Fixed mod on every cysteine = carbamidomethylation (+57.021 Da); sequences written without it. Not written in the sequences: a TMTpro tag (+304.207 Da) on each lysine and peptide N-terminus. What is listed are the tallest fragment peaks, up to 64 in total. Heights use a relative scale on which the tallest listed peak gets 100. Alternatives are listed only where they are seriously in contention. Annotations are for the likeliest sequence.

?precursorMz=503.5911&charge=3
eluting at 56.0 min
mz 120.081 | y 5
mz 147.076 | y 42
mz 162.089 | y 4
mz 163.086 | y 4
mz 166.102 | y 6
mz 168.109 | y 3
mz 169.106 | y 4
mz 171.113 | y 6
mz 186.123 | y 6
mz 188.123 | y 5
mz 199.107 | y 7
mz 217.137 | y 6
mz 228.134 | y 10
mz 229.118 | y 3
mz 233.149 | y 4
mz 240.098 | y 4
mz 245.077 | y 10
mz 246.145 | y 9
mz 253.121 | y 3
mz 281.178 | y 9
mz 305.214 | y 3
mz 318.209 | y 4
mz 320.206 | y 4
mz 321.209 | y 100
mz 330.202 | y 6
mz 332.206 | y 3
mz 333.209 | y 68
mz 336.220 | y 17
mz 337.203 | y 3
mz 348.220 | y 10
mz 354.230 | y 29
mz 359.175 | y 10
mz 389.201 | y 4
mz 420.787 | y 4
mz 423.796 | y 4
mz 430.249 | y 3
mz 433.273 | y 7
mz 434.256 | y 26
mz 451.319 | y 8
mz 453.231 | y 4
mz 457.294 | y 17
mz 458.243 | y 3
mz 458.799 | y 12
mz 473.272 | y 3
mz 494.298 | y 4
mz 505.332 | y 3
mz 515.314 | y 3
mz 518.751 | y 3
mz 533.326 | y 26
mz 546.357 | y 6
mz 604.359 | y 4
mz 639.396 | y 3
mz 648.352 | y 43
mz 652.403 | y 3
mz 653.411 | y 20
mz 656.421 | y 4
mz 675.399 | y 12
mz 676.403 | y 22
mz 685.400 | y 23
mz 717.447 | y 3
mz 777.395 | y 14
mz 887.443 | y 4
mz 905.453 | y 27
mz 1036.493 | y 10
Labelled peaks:
- y1, 147.08
- y2, 246.15
- y4, 473.27
- y9^3+, 359.18
- b1, 434.26
- b2, 533.33
- b3, 648.35
- b4, 777.40
- b5, 905.45
- b6, 1036.49
- y2-H2O, 228.13
- y2-NH3, 229.12
- b2-H2O, 515.31
- b5-H2O, 887.44
- a2, 505.33
- internal-MLNV, 458.24
- tag ion, 305.21
Leading candidate: EVDEQMLNVQ (high)
Modifications: only the fixed ones
Elemental formula: C57[13C]7H106N14[15N]2O23S
Theoretical neutral mass: 1507.7513 Da
Matched intensity: 32%
Bonds covered: 8 of 9
Precursor neutral mass: 1507.751 Da
Residues whose order the peaks leave open: L7-N8

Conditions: Sample origin: Mus musculus. Conditions of this sample: extract: streptavidin-enriched biotinylated proteins; fraction: fraction 2. enzyme=trypsin. Fragmentation = HCD.